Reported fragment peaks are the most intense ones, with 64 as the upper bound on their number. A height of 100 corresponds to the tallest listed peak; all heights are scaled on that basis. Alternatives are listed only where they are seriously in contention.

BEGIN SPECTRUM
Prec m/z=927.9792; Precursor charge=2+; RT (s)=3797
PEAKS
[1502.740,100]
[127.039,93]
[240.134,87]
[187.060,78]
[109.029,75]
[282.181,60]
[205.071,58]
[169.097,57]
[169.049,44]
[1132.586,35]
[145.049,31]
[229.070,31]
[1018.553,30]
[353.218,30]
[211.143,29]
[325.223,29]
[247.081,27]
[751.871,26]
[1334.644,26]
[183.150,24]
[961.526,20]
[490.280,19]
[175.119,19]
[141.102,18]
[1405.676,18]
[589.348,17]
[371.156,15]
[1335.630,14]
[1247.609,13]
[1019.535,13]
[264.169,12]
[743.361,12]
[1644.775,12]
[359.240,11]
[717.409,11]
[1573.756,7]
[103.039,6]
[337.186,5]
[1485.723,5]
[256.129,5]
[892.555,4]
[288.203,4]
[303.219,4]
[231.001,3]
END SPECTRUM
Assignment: LPAAPASDNGPFQVMALR - confident
Modified residues: none | Chemical formula: C82H131N23O24S | Theoretical neutral mass: 1853.9458 Da | Intensity explained: 60% | Bond coverage: 15 of 17 | Measured neutral mass: 1853.944 Da | Order not fixed by the main ion series: L1-P2, P11-F12
Labelled peaks:
141.102: int(PA-CO)
169.097: int(PA)
175.119: y_1
183.150: a_2
211.143: b_2
240.134: int(PAA)
256.129: int(PAS)
264.169: b_3-H2O
282.181: b_3
288.203: y_2
325.223: a_4
337.186: int(PAAP)
353.218: b_4
359.240: y_3
371.156: int(PASD)
490.280: y_4
589.348: y_5
717.409: y_6
743.361: y_14-NH3^2
751.871: y_14^2
961.526: y_8
1018.553: y_9
1132.586: y_10
1247.609: y_11
1334.644: y_12
1405.676: y_13
1485.723: y_14-NH3
1502.740: y_14

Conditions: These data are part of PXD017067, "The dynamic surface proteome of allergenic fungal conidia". The study profiles surface-exposed and secreted proteins of allergenic fungal conidia by trypsin shaving, comparing the Aspergillus fumigatus surface proteome across growth temperatures and germination stages, and extends the comparison to Alternaria alternata, Penicillium rubens and Cladosporium herbarum. The protease here was trypsin. Measurements were performed with Q Exactive as the instrument.